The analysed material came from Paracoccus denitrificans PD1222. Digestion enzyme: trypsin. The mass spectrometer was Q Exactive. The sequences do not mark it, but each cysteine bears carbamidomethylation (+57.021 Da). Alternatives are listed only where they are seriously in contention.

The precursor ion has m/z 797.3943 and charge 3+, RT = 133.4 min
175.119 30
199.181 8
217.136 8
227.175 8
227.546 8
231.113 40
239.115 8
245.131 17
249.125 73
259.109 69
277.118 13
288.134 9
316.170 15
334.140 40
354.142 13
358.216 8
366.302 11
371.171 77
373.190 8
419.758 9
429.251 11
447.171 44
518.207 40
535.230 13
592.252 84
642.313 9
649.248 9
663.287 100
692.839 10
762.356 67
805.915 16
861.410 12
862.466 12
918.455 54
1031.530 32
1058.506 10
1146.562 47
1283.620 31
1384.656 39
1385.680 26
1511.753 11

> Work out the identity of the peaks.
* 175.119 = y1 +R
* 535.230 = y4 +ACE
* 592.252 = y5 +G
* 663.287 = y6 +A
* 762.356 = y7 +V
* 918.455 = y9 +GV
* 1031.530 = y10 +L
* 1146.562 = y11 +D
* 1283.620 = y12 +H
* 642.313 = y12^2
* 1384.656 = y13 +T
* 692.839 = y13^2
* 805.915 = y15^2 +LI
* 862.466 = y16^2 +I
* 277.118 = b2 +EF
* 334.140 = b3 +G
* 259.109 = b2-H2O
* 447.171 = b4-H2O
* 518.207 = b5-H2O
* 649.248 = b6-H2O
* 1511.753 = b14-H2O
* 249.125 = a2
* 199.181 = internal IL-CO
* 217.136 = internal MI-CO
* 227.175 = internal IL
* 239.115 = internal TH
* 245.131 = internal MI
* 316.170 = internal AMI
* 354.142 = internal THD
* 358.216 = internal MIL
* 429.251 = internal AMIL

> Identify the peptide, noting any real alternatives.
EFGMAMILITHDLGVVAGACER (99%)